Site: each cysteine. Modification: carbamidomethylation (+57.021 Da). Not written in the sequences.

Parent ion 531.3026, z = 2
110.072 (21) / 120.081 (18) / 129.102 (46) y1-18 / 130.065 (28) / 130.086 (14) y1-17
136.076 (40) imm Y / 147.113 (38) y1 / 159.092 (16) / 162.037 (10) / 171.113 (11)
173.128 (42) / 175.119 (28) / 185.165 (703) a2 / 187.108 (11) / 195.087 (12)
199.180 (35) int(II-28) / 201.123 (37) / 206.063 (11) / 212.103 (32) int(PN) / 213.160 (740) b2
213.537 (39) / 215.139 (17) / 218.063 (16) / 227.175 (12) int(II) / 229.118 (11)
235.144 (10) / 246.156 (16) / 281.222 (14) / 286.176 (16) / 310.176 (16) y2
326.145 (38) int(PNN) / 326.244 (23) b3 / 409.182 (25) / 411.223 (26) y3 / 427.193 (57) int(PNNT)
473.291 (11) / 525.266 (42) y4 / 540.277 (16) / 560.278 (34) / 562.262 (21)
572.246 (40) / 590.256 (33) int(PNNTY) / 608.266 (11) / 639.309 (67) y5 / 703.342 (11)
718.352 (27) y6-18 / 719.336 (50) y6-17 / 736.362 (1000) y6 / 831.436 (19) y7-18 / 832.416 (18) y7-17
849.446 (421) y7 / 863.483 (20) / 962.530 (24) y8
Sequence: VIIPNNTYK
Confidence: almost certain, 99%
Chemical formula: C49H80N12O14 | Monoisotopic mass: 1060.5917 Da | Precursor mass error: -1.0 ppm | Explained intensity: 86% | Bond coverage: 8 of 8 | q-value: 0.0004 | Neutral mass: 1060.591 Da

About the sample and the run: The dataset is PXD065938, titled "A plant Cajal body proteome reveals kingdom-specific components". The sample is from Nicotiana benthamiana. The study isolates plant Cajal bodies from Nicotiana benthamiana leaves by fluorescence-activated nuclei and particle sorting of coilin-GFP-labelled particles and profiles them by label-free proteomics against nuclear input and negative-control samples. TurboID proximity labelling with Cajal body proteins as baits, against free TurboID, complements the isolated proteome. The deposited runs are search-engine peak list partitions, each pooling spectra from all samples of one experiment. Sample details: material: leaf; extract: streptavidin-enriched biotinylated proteins; treatment: biotin labelling; method: Q Exactive HF, top7; pooled peak list. The protease used was trypsin. Fragments with a clear isotope pattern were recalculated as singly charged ions.